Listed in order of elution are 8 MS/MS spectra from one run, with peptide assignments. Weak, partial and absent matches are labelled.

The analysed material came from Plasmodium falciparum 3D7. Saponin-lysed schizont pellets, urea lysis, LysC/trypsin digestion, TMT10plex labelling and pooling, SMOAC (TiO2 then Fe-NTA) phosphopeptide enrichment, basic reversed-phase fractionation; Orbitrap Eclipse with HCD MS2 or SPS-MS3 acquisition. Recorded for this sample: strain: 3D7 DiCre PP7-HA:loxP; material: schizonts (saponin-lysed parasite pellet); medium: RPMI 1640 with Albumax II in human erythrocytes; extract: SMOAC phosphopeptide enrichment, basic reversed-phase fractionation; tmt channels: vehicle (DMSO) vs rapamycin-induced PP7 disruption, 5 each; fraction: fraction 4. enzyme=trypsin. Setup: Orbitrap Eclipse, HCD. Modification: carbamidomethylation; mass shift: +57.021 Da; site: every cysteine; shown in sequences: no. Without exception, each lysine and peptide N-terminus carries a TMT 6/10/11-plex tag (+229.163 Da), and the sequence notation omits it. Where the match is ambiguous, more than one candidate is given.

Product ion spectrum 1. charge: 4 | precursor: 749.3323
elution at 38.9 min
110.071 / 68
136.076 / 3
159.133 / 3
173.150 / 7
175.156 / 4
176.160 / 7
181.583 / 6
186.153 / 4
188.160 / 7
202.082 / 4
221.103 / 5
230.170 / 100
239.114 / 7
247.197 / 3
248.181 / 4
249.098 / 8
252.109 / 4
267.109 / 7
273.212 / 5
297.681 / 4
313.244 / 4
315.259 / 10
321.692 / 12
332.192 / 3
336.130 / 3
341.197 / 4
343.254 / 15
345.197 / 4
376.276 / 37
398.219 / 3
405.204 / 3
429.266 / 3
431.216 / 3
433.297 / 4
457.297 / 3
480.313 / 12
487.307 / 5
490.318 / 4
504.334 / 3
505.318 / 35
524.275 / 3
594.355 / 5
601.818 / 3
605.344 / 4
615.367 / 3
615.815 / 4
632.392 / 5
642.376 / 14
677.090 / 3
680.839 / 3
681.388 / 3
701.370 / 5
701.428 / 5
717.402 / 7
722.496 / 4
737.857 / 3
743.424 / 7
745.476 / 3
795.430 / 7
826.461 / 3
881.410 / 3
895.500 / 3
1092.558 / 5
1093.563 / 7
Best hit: IHNSNVS[Phospho]EHEGGSSNM[Oxidation]DMTHEK (0.30) or IHNSNVSEHEGGSS[Phospho]NM[Oxidation]DMTHEK (0.20) or IHNSNVSEHEGGS[Phospho]SNM[Oxidation]DMTHEK (0.20) or IHNSNVS[Phospho]EHEGGSSNMDM[Oxidation]THEK (0.15)
The fragments leave the site open.
Annotation under the best match:
- 110.071: imm H
- 202.082: NS internal
- 221.103: TH-18 internal
- 230.170: tag ion
- 239.114: TH internal
- 249.098: EH-18 internal
- 252.109: HN internal
- 267.109: EH internal
- 297.681: b3^2+
- 315.259: a1
- 321.692: y3^2+
- 332.192: b4-18^2+
- 341.197: b4^2+
- 343.254: b1
- 376.276: y1
- 398.219: b5^2+
- 480.313: b2
- 487.307: y2-18
- 505.318: y2
- 594.355: b3
- 642.376: y3
- 681.388: b4
- 743.424: y4
- 795.430: b5
- 1092.558: b8-98

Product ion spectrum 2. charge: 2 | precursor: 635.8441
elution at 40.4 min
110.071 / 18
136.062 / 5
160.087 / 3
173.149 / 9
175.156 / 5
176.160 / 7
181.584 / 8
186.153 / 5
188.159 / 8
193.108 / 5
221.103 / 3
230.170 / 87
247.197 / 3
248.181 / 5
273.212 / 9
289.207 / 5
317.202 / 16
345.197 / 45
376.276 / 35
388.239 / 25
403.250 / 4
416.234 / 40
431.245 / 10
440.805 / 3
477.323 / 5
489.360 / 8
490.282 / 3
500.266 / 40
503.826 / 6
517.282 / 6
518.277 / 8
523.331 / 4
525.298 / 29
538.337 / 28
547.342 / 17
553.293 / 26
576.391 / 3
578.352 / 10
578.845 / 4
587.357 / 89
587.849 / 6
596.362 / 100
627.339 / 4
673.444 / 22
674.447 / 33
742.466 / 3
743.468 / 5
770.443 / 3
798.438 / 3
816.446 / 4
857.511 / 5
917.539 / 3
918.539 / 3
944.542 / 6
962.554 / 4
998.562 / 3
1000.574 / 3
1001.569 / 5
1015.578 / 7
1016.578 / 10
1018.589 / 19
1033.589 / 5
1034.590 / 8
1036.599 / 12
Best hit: SNS[Phospho]PSLK (0.99)
Molecular formula: C46[13C]8H94N11[15N]2O19P
Bond coverage: 6 of 6
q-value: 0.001
Annotation:
- 230.170: tag ion
- 289.207: a1
- 317.202: b1
- 376.276: y1
- 403.250: a2
- 431.245: b2
- 489.360: y2
- 500.266: b3-98
- 576.391: y3
- 673.444: y4
- 742.466: y5-98

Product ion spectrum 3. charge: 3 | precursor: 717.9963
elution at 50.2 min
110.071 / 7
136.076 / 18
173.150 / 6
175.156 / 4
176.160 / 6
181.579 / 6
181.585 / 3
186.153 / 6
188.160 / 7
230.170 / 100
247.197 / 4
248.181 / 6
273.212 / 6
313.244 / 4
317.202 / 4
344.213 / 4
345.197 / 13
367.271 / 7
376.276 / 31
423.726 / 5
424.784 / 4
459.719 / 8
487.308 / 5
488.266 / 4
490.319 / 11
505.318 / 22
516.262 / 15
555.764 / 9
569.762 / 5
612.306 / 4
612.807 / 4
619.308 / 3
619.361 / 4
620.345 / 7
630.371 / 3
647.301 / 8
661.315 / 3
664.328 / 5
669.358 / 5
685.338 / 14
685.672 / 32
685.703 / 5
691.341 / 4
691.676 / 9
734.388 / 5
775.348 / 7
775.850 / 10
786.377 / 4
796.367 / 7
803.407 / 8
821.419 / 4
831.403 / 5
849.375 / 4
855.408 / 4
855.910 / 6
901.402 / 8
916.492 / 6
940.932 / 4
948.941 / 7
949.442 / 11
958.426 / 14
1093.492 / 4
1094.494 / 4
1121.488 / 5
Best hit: DGNMRDGYIS[Phospho]NDEK (0.99)
Molecular formula: C80[13C]8H141N22[15N]2O34PS
Bond coverage: 10 of 13
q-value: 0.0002
Annotation:
- 136.076: imm Y
- 230.170: tag ion
- 317.202: a1
- 345.197: b1
- 376.276: y1
- 459.719: b6^2+
- 487.308: y2-18
- 488.266: a3
- 505.318: y2
- 516.262: b3
- 569.762: b8^2+
- 619.308: a4
- 620.345: y3
- 647.301: b4
- 685.338: parent-98^3+
- 685.672: parent-98^3+ isotope
- 734.388: y4
- 775.348: b12-98^2+
- 775.850: b12-98^2+ isotope
- 786.377: b5-17
- 803.407: b5
- 855.408: y13-98^2+
- 855.910: y13-98^2+ isotope
- 916.492: y6-98
- 958.426: b7-17
- 1121.488: b8-17

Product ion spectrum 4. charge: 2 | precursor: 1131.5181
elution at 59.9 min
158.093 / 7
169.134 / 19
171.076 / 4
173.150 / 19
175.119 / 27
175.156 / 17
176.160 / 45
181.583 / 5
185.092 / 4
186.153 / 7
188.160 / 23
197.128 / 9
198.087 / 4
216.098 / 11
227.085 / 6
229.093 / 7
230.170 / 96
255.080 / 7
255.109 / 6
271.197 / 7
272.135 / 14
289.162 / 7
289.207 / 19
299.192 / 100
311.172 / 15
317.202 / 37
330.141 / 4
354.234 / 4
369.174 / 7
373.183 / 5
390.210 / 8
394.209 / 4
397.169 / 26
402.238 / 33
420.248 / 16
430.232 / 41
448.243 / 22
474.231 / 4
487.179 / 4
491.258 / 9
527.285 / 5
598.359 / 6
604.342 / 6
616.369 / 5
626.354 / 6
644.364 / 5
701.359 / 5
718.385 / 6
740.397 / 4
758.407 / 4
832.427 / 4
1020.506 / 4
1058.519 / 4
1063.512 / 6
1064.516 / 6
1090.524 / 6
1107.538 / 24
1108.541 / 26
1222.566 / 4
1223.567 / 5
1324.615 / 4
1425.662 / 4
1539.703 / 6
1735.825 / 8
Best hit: SMPVNT[Phospho]TDSSTNNITTNR (0.60) or S[Phospho]MPVNTTDSSTNNITTNR (0.35)
The fragments leave the site open.
Annotation under the best match:
- 158.093: y1-17
- 175.119: y1
- 230.170: tag ion
- 272.135: y2-17
- 289.162: y2
- 289.207: a1
- 311.172: PVN internal
- 317.202: b1
- 330.141: TNN internal
- 373.183: y3-17
- 390.210: y3
- 420.248: a2
- 430.232: b2-18
- 448.243: b2
- 474.231: y4-17
- 491.258: y4
- 527.285: b3-18
- 604.342: y5
- 616.369: a4
- 626.354: b4-18
- 644.364: b4
- 701.359: y6-17
- 718.385: y6
- 740.397: b5-18
- 758.407: b5
- 832.427: y7
- 1020.506: y9
- 1107.538: y10
- 1108.541: y10 isotope
- 1222.566: y11
- 1223.567: y11 isotope

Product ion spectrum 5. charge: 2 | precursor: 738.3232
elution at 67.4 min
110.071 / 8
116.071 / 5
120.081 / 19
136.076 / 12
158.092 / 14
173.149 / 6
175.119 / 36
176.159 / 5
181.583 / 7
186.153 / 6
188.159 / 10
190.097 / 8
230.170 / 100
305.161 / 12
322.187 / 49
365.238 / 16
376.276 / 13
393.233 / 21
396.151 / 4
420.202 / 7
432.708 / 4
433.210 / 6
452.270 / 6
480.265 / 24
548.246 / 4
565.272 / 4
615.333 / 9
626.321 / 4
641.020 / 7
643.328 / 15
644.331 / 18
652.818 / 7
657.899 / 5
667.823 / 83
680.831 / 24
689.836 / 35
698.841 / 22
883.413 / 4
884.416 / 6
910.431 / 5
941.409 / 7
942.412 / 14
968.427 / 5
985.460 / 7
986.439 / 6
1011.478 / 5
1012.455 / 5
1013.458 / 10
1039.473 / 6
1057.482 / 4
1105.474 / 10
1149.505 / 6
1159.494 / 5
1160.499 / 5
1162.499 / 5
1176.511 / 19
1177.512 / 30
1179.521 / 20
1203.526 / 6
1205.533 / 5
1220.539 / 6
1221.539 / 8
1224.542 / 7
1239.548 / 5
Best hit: YSYTS[Phospho]NEFR (0.80) or YSYT[Phospho]SNEFR (0.20)
The fragments leave the site open.
Annotation under the best match:
- 120.081: imm F
- 136.076: imm Y
- 158.092: y1-17
- 175.119: y1
- 230.170: tag ion
- 305.161: y2-17
- 322.187: y2
- 365.238: a1
- 393.233: b1
- 452.270: a2
- 480.265: b2
- 548.246: y4-17
- 565.272: y4
- 615.333: a3
- 643.328: b3

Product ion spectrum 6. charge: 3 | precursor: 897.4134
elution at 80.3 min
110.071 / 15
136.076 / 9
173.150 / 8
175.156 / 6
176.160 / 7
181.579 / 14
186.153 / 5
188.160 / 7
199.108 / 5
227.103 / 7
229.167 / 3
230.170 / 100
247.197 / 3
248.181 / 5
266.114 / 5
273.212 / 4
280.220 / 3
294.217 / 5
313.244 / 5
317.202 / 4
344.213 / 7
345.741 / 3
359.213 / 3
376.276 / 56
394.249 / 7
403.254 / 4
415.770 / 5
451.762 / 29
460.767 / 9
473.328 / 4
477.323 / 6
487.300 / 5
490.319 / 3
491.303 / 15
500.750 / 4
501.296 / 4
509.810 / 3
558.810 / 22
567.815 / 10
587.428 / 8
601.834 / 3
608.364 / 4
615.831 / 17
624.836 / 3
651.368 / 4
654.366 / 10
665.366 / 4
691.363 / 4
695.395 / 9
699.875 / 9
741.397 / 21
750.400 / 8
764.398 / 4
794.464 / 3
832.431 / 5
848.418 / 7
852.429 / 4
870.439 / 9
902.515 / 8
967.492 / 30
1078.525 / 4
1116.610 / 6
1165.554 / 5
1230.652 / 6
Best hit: KMS[Phospho]DVDNVS[Phospho]EPESYDK (0.99)
Molecular formula: C100[13C]12H181N22[15N]3O44P2S
Bond coverage: 8 of 15
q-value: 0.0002
Annotation:
- 136.076: imm Y
- 199.108: EP-28 internal
- 227.103: EP internal
- 230.170: tag ion
- 294.217: b1^2+
- 376.276: y1
- 394.249: b3-98^2+
- 451.762: b4-98^2+
- 491.303: y2
- 500.750: b4^2+
- 501.296: b5-98^2+
- 558.810: b6-98^2+
- 587.428: b1
- 615.831: b7-98^2+
- 654.366: y3
- 665.366: b8-98^2+
- 741.397: y4
- 852.429: y5-18
- 870.439: y5
- 902.515: b4-98
- 967.492: y6
- 1078.525: y7-18
- 1116.610: b6-98
- 1165.554: y8-98
- 1230.652: b7-98

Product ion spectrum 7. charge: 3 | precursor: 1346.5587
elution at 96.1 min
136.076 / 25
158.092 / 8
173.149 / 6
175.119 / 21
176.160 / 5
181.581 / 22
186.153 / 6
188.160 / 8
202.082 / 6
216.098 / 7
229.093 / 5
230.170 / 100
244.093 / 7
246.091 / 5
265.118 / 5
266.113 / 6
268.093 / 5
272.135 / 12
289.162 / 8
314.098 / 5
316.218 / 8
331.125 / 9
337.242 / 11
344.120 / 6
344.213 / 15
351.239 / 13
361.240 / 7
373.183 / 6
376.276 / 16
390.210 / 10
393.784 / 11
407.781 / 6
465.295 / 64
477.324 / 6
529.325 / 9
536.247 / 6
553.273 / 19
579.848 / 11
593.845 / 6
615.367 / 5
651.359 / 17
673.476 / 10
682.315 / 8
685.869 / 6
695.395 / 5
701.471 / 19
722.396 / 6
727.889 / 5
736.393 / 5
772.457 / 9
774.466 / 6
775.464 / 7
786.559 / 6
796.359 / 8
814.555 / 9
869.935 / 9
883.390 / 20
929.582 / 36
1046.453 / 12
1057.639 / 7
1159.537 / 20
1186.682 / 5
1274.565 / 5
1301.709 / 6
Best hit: NKIDQEDS[Phospho]TM[Oxidation]S[Phospho]DEYNMNNDLYSNEYTNR (0.40) or NKIDQEDS[Phospho]TM[Oxidation]SDEY[Phospho]NMNNDLYSNEYTNR (0.35) or NKIDQEDST[Phospho]MS[Phospho]DEYNM[Oxidation]NNDLYSNEYTNR (0.10)
The fragments leave the site open.
Annotation under the best match:
- 136.076: imm Y
- 158.092: y1-17
- 175.119: y1
- 202.082: SN internal
- 216.098: TN internal
- 229.093: NN internal
- 230.170: tag ion
- 244.093: DQ internal
- 246.091: NM internal
- 265.118: YT internal
- 272.135: y2-17
- 289.162: y2
- 316.218: a1
- 331.125: SNE internal
- 344.120: NND internal
- 344.213: b1
- 351.239: b2^2+
- 373.183: y3-17
- 390.210: y3
- 407.781: b3^2+
- 465.295: b4^2+
- 529.325: b5^2+
- 536.247: y4-17
- 553.273: y4
- 593.845: b6^2+
- 651.359: b7^2+
- 673.476: a2
- 682.315: y5
- 685.869: b8-98^2+
- 701.471: b2
- 736.393: b9-98^2+
- 786.559: a3
- 796.359: y6
- 814.555: b3
- 883.390: y7
- 929.582: b4
- 1046.453: y8
- 1057.639: b5
- 1159.537: y9
- 1186.682: b6
- 1274.565: y10
- 1301.709: b7

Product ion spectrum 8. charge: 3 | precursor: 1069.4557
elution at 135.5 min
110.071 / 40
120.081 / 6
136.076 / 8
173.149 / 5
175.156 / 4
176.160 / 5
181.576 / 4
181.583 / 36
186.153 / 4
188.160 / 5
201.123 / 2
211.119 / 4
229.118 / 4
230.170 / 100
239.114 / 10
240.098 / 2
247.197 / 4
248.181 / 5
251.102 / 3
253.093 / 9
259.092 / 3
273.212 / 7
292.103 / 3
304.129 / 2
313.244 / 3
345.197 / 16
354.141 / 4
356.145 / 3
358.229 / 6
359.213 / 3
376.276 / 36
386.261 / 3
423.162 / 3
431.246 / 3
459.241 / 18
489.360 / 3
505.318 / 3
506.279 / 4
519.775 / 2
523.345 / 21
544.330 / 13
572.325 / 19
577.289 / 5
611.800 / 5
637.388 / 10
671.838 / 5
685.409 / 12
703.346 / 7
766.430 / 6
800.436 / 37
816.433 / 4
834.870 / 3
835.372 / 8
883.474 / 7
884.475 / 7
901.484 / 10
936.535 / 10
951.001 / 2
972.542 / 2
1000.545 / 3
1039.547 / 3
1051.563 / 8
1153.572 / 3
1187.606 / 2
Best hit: DNLLDTHDS[Phospho]FDS[Phospho]DYENGLENFK (0.55) or DNLLDTHDS[Phospho]FDSDY[Phospho]ENGLENFK (0.40)
The fragments leave the site open.
Annotation under the best match:
- 110.071: imm H
- 120.081: imm F
- 136.076: imm Y
- 201.123: LD-28 internal
- 211.119: TH-28 internal
- 229.118: LD internal
- 230.170: tag ion
- 239.114: TH internal
- 253.093: HD internal
- 345.197: b1
- 354.141: DTH internal
- 376.276: y1
- 431.246: a2
- 459.241: b2
- 519.775: b7^2+
- 523.345: y2
- 544.330: a3
- 572.325: b3
- 577.289: b8^2+
- 611.800: b9-98^2+
- 637.388: y3
- 685.409: b4
- 766.430: y4
- 800.436: b5
- 883.474: b6-18
- 884.475: b6-18 isotope
- 901.484: b6
- 936.535: y6
- 1153.572: b8